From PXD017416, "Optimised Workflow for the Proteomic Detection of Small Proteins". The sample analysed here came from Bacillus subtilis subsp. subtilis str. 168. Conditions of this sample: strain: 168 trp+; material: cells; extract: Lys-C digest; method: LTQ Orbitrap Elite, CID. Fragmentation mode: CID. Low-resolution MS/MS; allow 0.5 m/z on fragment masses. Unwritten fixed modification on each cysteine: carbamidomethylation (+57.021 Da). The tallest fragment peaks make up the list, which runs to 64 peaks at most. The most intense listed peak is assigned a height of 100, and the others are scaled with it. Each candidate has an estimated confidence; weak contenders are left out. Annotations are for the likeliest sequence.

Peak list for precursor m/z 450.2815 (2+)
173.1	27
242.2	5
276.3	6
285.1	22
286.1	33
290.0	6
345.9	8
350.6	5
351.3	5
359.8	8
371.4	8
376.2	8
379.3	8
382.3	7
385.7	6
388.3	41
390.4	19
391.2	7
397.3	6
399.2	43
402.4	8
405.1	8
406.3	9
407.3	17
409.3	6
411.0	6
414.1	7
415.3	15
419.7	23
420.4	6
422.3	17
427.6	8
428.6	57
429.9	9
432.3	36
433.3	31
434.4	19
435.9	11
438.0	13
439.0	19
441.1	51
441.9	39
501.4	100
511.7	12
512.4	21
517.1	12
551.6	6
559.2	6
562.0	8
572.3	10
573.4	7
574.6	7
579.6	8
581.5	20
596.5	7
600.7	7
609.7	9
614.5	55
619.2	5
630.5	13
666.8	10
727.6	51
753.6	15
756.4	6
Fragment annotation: 388.3 [y3], 501.4 [y4], 614.5 [y5], 727.6 [y6], 173.1 [b1], 286.1 [b2], 399.2 [b3], 512.4 [b4], 753.6 [b6], 242.2 [y2-H2O], 441.1 [prec-H2O++]
Top hit: (carb)-ELLLQIK (prob. 90%)
Elemental formula: C41H74N10O12
Monoisotopic mass: 898.5488 Da
Backbone bonds with an ion: 5 of 6
Measured neutral mass: 898.548 Da